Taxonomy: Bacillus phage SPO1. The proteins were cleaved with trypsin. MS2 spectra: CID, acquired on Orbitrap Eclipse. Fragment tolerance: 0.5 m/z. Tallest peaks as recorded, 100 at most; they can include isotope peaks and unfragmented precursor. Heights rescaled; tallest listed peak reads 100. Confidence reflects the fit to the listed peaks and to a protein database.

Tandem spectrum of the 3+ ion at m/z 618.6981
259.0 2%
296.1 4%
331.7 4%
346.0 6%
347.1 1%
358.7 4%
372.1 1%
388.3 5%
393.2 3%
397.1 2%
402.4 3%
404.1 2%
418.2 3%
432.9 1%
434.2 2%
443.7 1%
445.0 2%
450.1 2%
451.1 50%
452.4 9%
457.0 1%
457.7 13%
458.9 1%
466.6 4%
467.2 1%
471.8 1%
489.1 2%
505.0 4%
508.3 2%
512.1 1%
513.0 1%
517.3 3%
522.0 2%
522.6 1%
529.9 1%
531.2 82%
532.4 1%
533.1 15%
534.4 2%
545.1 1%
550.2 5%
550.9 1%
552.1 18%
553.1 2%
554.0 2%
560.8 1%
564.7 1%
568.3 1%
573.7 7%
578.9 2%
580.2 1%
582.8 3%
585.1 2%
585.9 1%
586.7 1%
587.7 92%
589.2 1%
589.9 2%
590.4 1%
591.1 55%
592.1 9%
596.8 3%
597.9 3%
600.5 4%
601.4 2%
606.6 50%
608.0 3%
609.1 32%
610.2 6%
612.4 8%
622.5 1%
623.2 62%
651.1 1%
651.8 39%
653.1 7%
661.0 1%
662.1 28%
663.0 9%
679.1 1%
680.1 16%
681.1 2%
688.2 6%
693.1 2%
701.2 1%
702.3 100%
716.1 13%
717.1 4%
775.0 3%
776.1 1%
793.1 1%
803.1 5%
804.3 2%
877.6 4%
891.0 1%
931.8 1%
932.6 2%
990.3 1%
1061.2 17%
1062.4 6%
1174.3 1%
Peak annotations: y1 at 451.1, y2 at 552.1, y3 at 609.1, y4 at 680.1, b1 at 418.2, b4 at 716.1, b5 at 803.1, b6++ at 466.6, b7 at 1061.2, b7++ at 531.2, b8++ at 587.7, b9++ at 623.2, b10++ at 651.8, b11++ at 702.3, y3-H2O at 591.1, y4-H2O at 662.1, b6-H2O++ at 457.7, a4 at 688.2, prec-H2O+++ at 612.4, y2 isotope at 553.1, y3-H2O isotope at 592.1, y3 isotope at 610.2, y4-H2O isotope at 663.0, y4 isotope at 681.1, b4 isotope at 717.1, b5 isotope at 804.3, b7 isotope at 1062.4
Interpretation: [TMTpro]-LAQVSEEIAGTK[TMTpro]
Probability correct: 99%
Modified residues: a TMTpro tag on the N-terminus and a TMTpro tag on K12
Formula: C69[13C]14H142N16[15N]4O26
Order not shown by the fragments: A2-V4